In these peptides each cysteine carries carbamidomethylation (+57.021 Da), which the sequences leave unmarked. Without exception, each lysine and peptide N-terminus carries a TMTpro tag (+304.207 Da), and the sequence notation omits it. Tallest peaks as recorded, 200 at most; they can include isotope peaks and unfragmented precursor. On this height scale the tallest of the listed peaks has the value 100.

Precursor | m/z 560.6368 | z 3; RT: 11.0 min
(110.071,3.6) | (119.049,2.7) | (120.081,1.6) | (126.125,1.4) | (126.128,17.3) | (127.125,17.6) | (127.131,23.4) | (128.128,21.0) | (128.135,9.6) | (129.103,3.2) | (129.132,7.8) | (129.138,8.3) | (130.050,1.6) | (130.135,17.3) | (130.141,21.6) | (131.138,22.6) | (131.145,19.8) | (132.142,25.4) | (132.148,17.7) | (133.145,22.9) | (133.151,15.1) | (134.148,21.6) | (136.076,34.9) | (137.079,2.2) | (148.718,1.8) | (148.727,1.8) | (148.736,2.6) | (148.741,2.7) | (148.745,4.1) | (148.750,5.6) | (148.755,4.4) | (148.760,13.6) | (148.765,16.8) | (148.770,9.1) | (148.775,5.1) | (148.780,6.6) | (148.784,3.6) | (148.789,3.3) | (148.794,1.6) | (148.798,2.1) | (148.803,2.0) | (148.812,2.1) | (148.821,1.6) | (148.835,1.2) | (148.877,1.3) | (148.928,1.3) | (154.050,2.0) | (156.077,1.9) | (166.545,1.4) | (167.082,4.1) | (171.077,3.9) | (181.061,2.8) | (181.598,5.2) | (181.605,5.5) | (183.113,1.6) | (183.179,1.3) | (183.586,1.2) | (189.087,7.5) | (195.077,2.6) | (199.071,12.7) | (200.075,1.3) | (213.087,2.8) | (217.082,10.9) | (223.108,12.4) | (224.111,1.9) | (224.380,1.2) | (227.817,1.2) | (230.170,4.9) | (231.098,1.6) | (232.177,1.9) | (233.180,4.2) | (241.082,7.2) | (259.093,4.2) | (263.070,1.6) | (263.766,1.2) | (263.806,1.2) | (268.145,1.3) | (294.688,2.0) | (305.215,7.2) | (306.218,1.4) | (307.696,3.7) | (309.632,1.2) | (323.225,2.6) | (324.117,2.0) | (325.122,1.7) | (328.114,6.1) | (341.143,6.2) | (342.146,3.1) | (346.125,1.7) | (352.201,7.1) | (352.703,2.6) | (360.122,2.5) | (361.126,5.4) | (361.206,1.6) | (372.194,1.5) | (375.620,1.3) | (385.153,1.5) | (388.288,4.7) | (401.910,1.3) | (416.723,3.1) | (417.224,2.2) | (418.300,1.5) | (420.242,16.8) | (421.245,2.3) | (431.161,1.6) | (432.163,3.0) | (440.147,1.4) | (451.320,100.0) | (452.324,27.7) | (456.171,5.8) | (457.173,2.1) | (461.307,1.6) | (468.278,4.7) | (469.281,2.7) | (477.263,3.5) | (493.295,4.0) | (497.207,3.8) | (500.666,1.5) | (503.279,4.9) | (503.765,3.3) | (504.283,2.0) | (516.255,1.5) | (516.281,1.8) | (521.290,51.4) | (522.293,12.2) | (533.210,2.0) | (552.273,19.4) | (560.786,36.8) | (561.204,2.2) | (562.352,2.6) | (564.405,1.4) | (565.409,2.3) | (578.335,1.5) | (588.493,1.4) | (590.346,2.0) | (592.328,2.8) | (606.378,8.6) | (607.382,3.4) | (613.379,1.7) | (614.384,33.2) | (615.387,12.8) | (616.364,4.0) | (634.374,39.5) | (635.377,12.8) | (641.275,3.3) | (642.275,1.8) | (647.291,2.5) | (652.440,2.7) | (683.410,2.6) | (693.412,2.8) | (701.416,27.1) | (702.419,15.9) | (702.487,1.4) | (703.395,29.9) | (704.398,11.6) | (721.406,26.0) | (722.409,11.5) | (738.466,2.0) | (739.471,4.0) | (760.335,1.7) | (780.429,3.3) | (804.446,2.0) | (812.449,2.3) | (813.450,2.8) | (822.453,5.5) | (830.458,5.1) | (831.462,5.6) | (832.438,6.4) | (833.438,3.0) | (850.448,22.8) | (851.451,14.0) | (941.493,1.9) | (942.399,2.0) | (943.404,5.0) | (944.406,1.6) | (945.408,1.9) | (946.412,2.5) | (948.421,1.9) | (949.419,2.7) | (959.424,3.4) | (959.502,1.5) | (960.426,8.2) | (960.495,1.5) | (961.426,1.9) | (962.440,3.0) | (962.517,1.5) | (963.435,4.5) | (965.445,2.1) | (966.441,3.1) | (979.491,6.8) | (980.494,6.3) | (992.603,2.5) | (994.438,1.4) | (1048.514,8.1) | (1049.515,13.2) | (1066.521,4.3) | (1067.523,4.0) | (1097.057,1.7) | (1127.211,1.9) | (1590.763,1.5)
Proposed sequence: DTLSEESYK, probability 0.99
Chemical formula: C61[13C]14H120N12[15N]4O26 | Calculated mass: 1678.8911 Da | Share of listed intensity explained: 68% | Backbone bonds with an ion: 8 of 8 | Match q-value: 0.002 | Neutral mass: 1678.889 Da | Peptide ends: one end was not made by the enzyme
Fragment annotation:
126.125: reporter
126.128: reporter
127.125: reporter
127.131: reporter
128.128: reporter
128.135: reporter
129.132: reporter
129.138: reporter
130.135: reporter
130.141: reporter
131.138: reporter
131.145: reporter
132.142: reporter
132.148: reporter
133.145: reporter
133.151: reporter
134.148: reporter
136.076: Imm-Y
137.079: Imm-Y isotope
189.087: int. SE-CO
199.071: int. SE-H2O
200.075: int. SE-H2O isotope
217.082: int. SE
231.098: int. EE-CO
241.082: int. EE-H2O
259.093: int. EE
305.215: cleaved tag
306.218: cleaved tag isotope
307.696: y2^2
328.114: int. SEE-H2O
346.125: int. SEE
420.242: b1
421.245: b1 isotope
451.320: y1
452.324: y1 isotope
493.295: a2
503.279: b2-H2O
504.283: b2-H2O isotope
521.290: b2
522.293: b2 isotope
606.378: a3
607.382: a3 isotope
614.384: y2
615.387: y2 isotope
616.364: b3-H2O
634.374: b3
635.377: b3 isotope
683.410: y3-H2O
693.412: a4
701.416: y3
702.419: y3 isotope
703.395: b4-H2O
704.398: b4-H2O isotope
721.406: b4
722.409: b4 isotope
812.449: y4-H2O
822.453: a5
830.458: y4
832.438: b5-H2O
833.438: b5-H2O isotope
850.448: b5
851.451: b5 isotope
941.493: y5-H2O
959.502: y5
979.491: b6
980.494: b6 isotope
1048.514: b7-H2O
1066.521: b7
1067.523: b7 isotope

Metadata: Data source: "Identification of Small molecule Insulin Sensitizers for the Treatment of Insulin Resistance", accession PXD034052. The sample is from Mus musculus. The sample: multiplex: pooled TMTpro-16plex channels of mixed experimental conditions. The digesting enzyme was trypsin. Instrument: Orbitrap Eclipse; fragmentation: HCD.